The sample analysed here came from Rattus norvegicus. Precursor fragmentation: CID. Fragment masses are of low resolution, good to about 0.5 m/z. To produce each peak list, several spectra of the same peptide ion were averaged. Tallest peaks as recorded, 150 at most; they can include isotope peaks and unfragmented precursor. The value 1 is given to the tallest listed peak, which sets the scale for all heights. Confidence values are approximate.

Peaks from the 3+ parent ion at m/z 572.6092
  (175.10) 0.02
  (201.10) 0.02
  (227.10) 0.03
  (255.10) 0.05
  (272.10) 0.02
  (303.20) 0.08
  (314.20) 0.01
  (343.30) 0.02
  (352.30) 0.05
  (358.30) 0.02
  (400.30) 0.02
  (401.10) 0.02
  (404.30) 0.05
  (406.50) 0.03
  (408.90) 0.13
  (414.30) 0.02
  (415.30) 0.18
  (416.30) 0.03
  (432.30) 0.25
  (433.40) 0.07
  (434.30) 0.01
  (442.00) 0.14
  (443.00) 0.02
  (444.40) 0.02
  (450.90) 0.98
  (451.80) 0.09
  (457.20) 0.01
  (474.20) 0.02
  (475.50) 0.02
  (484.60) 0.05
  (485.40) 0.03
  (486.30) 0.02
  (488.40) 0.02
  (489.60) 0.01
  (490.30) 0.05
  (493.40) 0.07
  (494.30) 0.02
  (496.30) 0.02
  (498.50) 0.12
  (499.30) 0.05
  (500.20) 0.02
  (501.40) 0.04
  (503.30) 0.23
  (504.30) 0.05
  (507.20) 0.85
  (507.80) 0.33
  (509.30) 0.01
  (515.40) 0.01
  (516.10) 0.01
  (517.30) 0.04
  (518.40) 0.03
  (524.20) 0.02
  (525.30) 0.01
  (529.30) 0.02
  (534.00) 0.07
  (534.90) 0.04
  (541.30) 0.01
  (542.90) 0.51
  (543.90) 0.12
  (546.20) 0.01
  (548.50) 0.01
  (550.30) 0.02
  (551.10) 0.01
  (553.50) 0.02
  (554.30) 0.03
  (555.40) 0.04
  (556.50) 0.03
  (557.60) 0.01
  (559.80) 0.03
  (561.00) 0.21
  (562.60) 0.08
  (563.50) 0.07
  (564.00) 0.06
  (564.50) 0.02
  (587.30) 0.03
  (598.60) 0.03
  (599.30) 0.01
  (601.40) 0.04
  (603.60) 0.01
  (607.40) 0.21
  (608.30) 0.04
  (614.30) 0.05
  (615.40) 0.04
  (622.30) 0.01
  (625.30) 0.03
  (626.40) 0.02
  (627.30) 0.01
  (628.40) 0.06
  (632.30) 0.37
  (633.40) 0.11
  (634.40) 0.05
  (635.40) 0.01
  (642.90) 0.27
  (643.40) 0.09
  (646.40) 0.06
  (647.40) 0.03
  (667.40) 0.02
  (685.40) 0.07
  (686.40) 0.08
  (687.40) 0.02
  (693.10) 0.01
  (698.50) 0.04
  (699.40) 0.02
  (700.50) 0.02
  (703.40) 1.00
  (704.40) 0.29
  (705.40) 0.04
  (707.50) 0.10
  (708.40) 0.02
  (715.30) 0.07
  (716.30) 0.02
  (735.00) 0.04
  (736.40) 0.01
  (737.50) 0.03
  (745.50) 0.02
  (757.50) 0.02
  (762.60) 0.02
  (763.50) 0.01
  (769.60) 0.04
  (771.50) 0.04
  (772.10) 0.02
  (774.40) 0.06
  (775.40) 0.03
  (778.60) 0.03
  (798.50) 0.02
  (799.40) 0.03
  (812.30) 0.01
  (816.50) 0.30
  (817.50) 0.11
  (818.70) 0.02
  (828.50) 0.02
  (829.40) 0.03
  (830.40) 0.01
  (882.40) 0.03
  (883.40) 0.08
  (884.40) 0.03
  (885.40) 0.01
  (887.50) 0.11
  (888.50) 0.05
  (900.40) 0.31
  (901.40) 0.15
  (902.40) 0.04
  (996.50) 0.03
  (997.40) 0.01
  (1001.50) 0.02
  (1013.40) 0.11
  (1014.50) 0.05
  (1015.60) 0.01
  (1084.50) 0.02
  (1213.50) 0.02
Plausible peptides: {"QC(+57.02)ANLQNAIAEAEQR": 0.99}
PTMs: carbamidomethylation on C2; Theoretical neutral mass: 1714.8057 Da; Explained intensity: 68%; Backbone bonds with an ion: 11 of 14; Source protein: Keratin, type II cytoskeletal 5 (Krt5, Q6P6Q2); Order not shown by the fragments: Q1-N4
Fragment annotation: 175.10 y(1) +R; 303.20 y(2) +Q; 432.30 y(3) +E; 503.30 y(4) +A; 632.30 y(5) +E; 703.40 y(6) +A; 816.50 y(7) +I; 408.90 y(7)++; 887.50 y(8) +A; 444.40 y(8)++; 1001.50 y(9) +N; 501.40 y(9)++; 474.20 b(4); 587.30 b(5) +L; 715.30 b(6) +Q; 829.40 b(7) +N; 900.40 b(8) +A; 450.90 b(8)++; 1013.40 b(9) +I; 507.20 b(9)++; 1084.50 b(10) +A; 542.90 b(10)++; 607.40 b(11)++ +E; 642.90 b(12)++ +A; 707.50 b(13)++ +E; 614.30 y(5)-H2O; 685.40 y(6)-H2O; 272.10 b(2)-NH3; 882.40 b(8)-H2O; 883.40 b(8)-NH3; 442.00 b(8)-H2O++; 498.50 b(9)-H2O++; 415.30 b(7)++ or y(3)-NH3; 433.40 y(3) isotope; 504.30 y(4) isotope; 633.40 y(5) isotope; 704.40 y(6) isotope; 716.30 b(6) isotope; 817.50 y(7) isotope; 830.40 b(7) isotope; 884.40 b(8)-NH3 isotope; 888.50 y(8) isotope; 901.40 b(8) isotope; 1014.50 b(9) isotope